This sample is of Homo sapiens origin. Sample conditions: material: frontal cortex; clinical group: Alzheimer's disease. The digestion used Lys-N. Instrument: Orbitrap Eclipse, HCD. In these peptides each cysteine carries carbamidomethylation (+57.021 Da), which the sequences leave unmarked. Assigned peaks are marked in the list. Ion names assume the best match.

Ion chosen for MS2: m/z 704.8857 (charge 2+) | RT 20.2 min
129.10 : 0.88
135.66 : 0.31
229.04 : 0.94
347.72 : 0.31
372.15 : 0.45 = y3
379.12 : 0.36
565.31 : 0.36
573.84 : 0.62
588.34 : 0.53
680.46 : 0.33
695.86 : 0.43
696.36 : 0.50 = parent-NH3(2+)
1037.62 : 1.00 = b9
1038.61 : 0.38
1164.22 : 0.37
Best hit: KQLRAAQLQHSE - toss-up